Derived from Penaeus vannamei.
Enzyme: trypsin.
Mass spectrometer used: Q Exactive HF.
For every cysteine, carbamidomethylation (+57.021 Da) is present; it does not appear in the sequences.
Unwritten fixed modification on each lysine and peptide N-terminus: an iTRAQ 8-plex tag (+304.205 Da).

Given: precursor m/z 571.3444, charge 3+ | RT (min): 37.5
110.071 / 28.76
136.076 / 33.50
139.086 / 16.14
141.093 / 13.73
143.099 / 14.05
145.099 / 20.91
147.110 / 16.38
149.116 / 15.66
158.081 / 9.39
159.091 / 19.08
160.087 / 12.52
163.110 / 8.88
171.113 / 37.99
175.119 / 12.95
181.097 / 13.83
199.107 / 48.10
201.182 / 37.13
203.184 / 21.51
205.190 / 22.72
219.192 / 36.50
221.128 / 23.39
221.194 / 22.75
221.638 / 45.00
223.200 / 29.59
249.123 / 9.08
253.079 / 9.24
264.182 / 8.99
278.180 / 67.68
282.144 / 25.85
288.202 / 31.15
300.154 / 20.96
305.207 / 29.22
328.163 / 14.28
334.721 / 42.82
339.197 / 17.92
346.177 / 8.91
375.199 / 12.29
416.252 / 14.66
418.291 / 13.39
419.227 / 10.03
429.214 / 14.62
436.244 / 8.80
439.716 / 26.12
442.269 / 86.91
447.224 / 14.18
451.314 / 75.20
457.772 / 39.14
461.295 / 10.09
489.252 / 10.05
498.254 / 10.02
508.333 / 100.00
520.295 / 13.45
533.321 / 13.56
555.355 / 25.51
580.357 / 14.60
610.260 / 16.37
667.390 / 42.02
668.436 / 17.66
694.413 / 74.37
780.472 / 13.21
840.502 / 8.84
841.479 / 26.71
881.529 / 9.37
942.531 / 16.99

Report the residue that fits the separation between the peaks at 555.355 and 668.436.
Between the peaks lies a gap of 113.081, matching leucine or isoleucine (L/I), for which the residue mass is 113.084.

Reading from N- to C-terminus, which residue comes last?
It is lysine (K).

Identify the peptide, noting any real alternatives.
- HILYTLSEK | 99%

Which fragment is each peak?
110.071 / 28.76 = H immonium
136.076 / 33.50 = Y immonium
139.086 / 16.14 = none
141.093 / 13.73 = none
143.099 / 14.05 = none
145.099 / 20.91 = none
147.110 / 16.38 = none
149.116 / 15.66 = none
158.081 / 9.39 = none
159.091 / 19.08 = none
160.087 / 12.52 = none
163.110 / 8.88 = none
171.113 / 37.99 = none
175.119 / 12.95 = none
181.097 / 13.83 = none
199.107 / 48.10 = none
201.182 / 37.13 = none
203.184 / 21.51 = none
205.190 / 22.72 = none
219.192 / 36.50 = none
221.128 / 23.39 = none
221.194 / 22.75 = none
221.638 / 45.00 = b1^2
223.200 / 29.59 = none
249.123 / 9.08 = none
253.079 / 9.24 = none
264.182 / 8.99 = none
278.180 / 67.68 = b2^2
282.144 / 25.85 = none
288.202 / 31.15 = none
300.154 / 20.96 = none
305.207 / 29.22 = none
328.163 / 14.28 = none
334.721 / 42.82 = b3^2
339.197 / 17.92 = none
346.177 / 8.91 = none
375.199 / 12.29 = none
416.252 / 14.66 = b4^2
418.291 / 13.39 = none
419.227 / 10.03 = none
429.214 / 14.62 = none
436.244 / 8.80 = none
439.716 / 26.12 = none
442.269 / 86.91 = b1
447.224 / 14.18 = none
451.314 / 75.20 = y1
457.772 / 39.14 = b5-18^2
461.295 / 10.09 = none
489.252 / 10.05 = none
498.254 / 10.02 = none
508.333 / 100.00 = none
520.295 / 13.45 = none
533.321 / 13.56 = none
555.355 / 25.51 = b2
580.357 / 14.60 = y2
610.260 / 16.37 = none
667.390 / 42.02 = y3
668.436 / 17.66 = b3
694.413 / 74.37 = none
780.472 / 13.21 = y4
840.502 / 8.84 = none
841.479 / 26.71 = none
881.529 / 9.37 = none
942.531 / 16.99 = none

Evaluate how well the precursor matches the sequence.
The m/z should be 571.3449 in theory, so the error is -0.9 ppm.

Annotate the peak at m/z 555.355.
Identity of m/z 555.355: b2 - the first 2 residues (HI), charge 1+.